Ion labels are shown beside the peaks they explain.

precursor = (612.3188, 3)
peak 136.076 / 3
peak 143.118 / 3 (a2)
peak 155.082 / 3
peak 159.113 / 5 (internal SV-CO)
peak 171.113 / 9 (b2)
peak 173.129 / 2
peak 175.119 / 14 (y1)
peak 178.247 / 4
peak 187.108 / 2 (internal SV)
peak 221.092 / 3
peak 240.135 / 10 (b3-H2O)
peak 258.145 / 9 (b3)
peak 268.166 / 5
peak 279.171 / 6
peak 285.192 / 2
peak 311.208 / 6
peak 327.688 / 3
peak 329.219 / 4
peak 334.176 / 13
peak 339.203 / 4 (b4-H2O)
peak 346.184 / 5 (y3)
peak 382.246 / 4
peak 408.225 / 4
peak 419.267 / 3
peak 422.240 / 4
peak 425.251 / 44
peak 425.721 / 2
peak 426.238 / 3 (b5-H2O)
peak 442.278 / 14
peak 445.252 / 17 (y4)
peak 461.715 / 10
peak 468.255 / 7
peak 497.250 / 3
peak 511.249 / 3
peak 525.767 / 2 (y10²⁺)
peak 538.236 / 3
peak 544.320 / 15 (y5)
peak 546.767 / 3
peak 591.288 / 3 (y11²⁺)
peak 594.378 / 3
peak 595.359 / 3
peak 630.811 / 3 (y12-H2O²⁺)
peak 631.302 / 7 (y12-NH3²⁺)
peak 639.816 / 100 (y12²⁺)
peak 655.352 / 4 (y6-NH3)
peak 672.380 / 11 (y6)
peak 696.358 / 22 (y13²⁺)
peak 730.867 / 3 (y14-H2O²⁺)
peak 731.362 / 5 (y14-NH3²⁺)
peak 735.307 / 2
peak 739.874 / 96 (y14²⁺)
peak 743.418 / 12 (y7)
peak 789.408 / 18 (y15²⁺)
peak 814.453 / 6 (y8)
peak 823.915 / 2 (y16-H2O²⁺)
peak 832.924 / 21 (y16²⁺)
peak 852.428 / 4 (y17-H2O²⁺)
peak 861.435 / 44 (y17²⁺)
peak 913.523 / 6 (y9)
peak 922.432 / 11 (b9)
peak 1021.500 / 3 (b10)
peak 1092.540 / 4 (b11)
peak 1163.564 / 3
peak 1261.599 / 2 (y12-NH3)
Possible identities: {"LGSVSIPMDVAAQVVNGR with a sodium ion in place of a proton (+21.982 Da); the site is not settled": "good"}
Protein: Copper amine oxidase-like protein (Moth_2343, Q2RG10)
Neutral mass: 1833.935 Da

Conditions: This one is from Moorella thermoacetica ATCC 39073. Conditions of this sample: strain: ATCC 39073. Enzyme: trypsin. The mass spectrometer used was Orbitrap Fusion Lumos, with HCD as the fragmentation method.